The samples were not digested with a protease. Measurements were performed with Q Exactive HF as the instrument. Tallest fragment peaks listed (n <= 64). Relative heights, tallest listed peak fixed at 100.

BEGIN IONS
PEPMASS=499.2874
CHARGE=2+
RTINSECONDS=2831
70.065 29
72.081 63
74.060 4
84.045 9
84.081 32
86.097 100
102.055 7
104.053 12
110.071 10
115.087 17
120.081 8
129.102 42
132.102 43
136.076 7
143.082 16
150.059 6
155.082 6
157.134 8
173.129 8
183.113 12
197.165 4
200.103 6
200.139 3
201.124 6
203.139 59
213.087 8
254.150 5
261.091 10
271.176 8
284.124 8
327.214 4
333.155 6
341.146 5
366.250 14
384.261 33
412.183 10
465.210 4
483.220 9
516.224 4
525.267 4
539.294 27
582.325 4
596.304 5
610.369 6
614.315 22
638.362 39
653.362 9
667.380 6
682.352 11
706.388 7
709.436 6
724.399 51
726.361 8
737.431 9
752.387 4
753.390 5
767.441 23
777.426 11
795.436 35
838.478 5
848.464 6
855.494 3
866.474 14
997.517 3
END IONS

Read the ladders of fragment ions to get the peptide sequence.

The precursor ion (m/z 499.2874, charge 2+) has a neutral mass of 996.560 Da.

Here is the y series, read from the C-terminus and starting from water plus a proton (19.018):
y1 132.102: +113.084 = L/I
y2 203.139: +71.037 = A
y(n) 614.315: +411.176 = a gap, not read here
y(n) 855.494: +241.179 = maybe K + L/I; order not shown
Remaining mass between the last y ion and MH+: 142.07 = perhaps A + A

b-ion ladder, read starting at the N-terminus, from a single proton (1.007):
b2 143.082: +142.075 = perhaps A + A
b3 271.176: +128.094 = K
b4 384.261: +113.085 = L/I
b(n) 667.380: +283.119 = maybe P + W; order not shown
b(n) 724.399: +57.019 = G
b(n) 795.436: +71.037 = A
b(n) 866.474: +71.038 = A
Taking water and the last b ion from MH+ leaves 113.08 = L/I

Reading, N- to C-terminus: {142.075}KL{283.119}GAAL (unresolved stretches are given as masses). Read L as L or I.

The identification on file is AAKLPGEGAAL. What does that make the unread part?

The gap of 142.075 is AA, calculated 142.074.
The gap of 283.119 is PGE, calculated 283.117.
Peptide mass: 996.560 Da (calculated).

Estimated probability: 99%
Fragment assignments:
m/z 70.07: imm(P)
m/z 84.05: imm(E-H2O)
m/z 84.08: imm(K-NH3)
m/z 86.10: imm(L/I)
m/z 102.06: imm(E)
m/z 115.09: a2
m/z 132.10: y1
m/z 143.08: b2
m/z 155.08: internal PG
m/z 200.10: internal GAA
m/z 200.14: internal AK
m/z 203.14: y2
m/z 254.15: b3-NH3
m/z 271.18: b3
m/z 284.12: internal PGE
m/z 341.15: internal PGEG
m/z 366.25: b4-H2O
m/z 384.26: b4
m/z 412.18: internal PGEGA
m/z 483.22: internal PGEGAA
m/z 596.30: y7-H2O
m/z 614.32: y7
m/z 667.38: b7
m/z 706.39: b8-H2O
m/z 724.40: b8
m/z 767.44: a9
m/z 777.43: b9-H2O
m/z 795.44: b9
m/z 838.48: a10
m/z 848.46: b10-H2O
m/z 855.49: y9
m/z 866.47: b10